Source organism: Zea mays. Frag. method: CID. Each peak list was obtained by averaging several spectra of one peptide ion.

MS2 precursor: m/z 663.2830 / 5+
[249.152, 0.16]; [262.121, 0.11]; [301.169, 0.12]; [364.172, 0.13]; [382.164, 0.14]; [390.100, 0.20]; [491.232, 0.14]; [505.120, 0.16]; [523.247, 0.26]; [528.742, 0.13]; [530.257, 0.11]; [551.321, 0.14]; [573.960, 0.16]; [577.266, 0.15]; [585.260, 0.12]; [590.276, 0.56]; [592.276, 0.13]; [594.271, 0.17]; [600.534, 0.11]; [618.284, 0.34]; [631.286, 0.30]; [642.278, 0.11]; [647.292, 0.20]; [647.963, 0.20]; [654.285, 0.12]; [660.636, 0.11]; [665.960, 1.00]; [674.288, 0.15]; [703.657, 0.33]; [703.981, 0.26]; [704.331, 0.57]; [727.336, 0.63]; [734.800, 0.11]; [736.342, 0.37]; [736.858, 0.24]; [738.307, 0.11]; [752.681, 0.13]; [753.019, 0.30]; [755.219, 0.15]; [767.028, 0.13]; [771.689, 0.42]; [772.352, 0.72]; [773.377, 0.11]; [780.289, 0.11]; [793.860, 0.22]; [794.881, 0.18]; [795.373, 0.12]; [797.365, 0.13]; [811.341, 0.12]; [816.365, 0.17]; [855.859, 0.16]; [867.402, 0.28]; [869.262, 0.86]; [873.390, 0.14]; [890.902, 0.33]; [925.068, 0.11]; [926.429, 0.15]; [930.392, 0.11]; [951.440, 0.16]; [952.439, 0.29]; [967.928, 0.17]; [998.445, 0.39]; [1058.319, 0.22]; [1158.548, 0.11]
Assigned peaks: y5 = 590.276, y6 = 727.336, y6²⁺ = 364.172, y8 = 951.440, y10²⁺ = 631.286, y12²⁺ = 736.342, y12³⁺ = 491.232, y13²⁺ = 793.860, y15²⁺ = 890.902, y15³⁺ = 594.271, y16²⁺ = 926.429, y18²⁺ = 998.445, y18³⁺ = 665.960, y19³⁺ = 703.657, y20³⁺ = 752.681, y21³⁺ = 771.689, b8 = 869.262, C(cam)N(deam)N internal = 390.100, y19³⁺+i = 703.981, y20³⁺+i = 753.019
Candidates, best first:
* GGYSC(cam)N(deam)NDMGFLGSAGHDPLFYSHHSNVDR (0.50)
* GGYSC(cam)NN(deam)DMGFLGSAGHDPLFYSHHSNVDR (0.40)
These differ only in where the modification sits.